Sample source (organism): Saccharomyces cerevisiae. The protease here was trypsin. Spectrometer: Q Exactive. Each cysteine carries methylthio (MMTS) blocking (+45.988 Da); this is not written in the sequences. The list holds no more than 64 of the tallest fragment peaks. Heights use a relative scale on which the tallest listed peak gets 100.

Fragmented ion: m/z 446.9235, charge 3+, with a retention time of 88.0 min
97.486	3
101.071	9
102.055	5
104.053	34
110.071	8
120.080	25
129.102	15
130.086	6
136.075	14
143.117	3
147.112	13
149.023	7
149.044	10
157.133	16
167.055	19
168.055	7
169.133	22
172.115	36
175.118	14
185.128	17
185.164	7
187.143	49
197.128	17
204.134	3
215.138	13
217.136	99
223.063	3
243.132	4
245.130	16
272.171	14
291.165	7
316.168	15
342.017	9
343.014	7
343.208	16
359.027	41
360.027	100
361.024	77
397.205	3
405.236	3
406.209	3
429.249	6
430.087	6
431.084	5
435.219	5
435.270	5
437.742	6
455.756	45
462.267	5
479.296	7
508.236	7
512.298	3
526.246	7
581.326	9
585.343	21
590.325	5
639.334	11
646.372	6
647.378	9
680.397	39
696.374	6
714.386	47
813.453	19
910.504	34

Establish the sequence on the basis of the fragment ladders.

The precursor m/z of 446.9235 at charge 3+ translates to a neutral mass of 1337.749 Da.

y series, reading in from the C-terminus, initial value water plus a proton (19.018):
y1 175.118: +156.100 = R
y2 272.171: +97.053 = P
y3 343.208: +71.037 = A
y? 585.343: +242.135 = a mass that would fit E + L/I, or K + N
y? 714.386: +129.043 = E
y? 813.453: +99.067 = V
y? 910.504: +97.051 = P
MH+ - last y ion: 428.25 = a gap, left open

b ladder from the N-terminus, baseline proton = 1.007:
b2 245.130: +244.123 = a mass that would fit F + P, or L/I + M
b3 316.168: +71.038 = A
b4 429.249: +113.081 = L/I

These steps get as far as <gap 244.123>ALPVE<gap 242.135>APR, leaving the gaps open. Any L could be I.

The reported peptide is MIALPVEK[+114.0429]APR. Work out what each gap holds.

244.123 = MI (calculated 244.125)
242.135 = K[+114.0429] (calculated 242.138)
Its calculated mass is 1337.749 Da, and the precursor gives 1337.749.

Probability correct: 0.90
Explained peaks: y1 +R = 175.118, y2 +P = 272.171, y3 +A = 343.208, y4 +K[+114.0429] = 585.343, y5 +E = 714.386, y6 +V = 813.453, y7 +P = 910.504, y7^2+ = 455.756, y8^2+ +L = 512.298, b2 +MI = 245.130, b3 +A = 316.168, b4 +L = 429.249, y5-H2O = 696.374, a2 = 217.136, immonium E = 102.055, immonium M = 104.053